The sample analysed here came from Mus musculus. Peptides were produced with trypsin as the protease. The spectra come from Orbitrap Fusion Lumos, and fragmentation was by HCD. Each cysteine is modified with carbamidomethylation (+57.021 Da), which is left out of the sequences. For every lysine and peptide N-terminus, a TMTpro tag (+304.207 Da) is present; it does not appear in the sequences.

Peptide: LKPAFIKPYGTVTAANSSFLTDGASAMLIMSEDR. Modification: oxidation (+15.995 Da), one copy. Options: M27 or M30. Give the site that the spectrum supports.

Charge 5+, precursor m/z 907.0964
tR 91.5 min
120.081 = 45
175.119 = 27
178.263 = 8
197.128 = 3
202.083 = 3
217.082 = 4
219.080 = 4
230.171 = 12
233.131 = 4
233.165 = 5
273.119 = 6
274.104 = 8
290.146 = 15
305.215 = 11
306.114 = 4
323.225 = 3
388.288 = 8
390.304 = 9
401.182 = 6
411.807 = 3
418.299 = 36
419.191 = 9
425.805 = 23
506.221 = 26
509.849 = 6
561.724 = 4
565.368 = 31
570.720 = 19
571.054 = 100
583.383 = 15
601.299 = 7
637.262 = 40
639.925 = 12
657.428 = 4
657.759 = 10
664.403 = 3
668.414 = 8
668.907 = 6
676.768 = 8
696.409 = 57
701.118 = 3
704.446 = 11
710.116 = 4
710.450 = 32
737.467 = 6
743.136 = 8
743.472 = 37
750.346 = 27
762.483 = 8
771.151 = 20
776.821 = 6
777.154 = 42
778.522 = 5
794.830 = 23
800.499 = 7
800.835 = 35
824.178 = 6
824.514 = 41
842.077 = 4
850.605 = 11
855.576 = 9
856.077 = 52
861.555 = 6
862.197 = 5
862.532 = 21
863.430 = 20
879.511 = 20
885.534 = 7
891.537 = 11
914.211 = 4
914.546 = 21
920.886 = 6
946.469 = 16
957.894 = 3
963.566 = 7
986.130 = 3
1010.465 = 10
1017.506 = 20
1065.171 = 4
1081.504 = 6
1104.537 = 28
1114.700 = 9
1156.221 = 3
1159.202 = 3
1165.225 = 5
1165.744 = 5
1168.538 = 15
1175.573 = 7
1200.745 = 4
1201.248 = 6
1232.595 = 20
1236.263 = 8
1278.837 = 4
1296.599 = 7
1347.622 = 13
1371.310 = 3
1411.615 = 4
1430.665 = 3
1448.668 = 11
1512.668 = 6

M27 is the modified position, so the peptide reads LKPAFIKPYGTVTAANSSFLTDGASAM[Oxidation]LIMSEDR. A fit to y5+ at 637.262, y6+ at 750.346 and y7+ at 863.430 is obtained with M27 and not with M30.

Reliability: near certain, 99%
What each peak is: b7+++ = 571.054; b7++ = 856.077; imm F = 120.081; b13+++ = 777.154; b15+++ = 824.514; y5+ = 637.262; b12+++ = 743.472; b1+ = 418.299; b14+++ = 800.835; b11+++ = 710.450; y10-CH4SO+ = 1104.537; y1+ = 175.119; y6+ = 750.346; y4+ = 506.221; b2++ = 425.805; b16+++ = 862.532; y9-CH4SO+ = 1017.506; y7+ = 863.430; y12-CH4SO+ = 1232.595; y8-CH4SO+ = 946.469; y10+ = 1168.538; b5++ = 583.383; y2+ = 290.146; y13-CH4SO+ = 1347.622; b6++ = 639.925; b2+ = 850.605; y14-CH4SO+ = 1448.668; tag ion = 305.215; b17+++ = 891.537; y8+ = 1010.465; b9+++ = 657.759; b12++ = 1114.700; y3+ = 419.191; a1+ = 390.304; b15++ = 1236.263; b10+++ = 676.768; internal-TDG = 274.104; y11-CH4SO+ = 1175.573; y12+ = 1296.599; y9+ = 1081.504; internal-PAFIK = 861.555; y3-H2O+ = 401.182; b4++ = 509.849; y2-NH3+ = 273.119; b14++ isotope = 1201.248; y14+ = 1512.668; b13++ = 1165.225; b11++ = 1065.171; internal-TD = 217.082; b6+ = 1278.837; y13+ = 1411.615; internal-SAM[Oxidation] = 306.114; internal-AM[Oxidation] = 219.080; b14++ = 1200.745; b13-H2O++ = 1156.221; b18-H2O++ = 1371.310; b9++ = 986.130; internal-NS = 202.083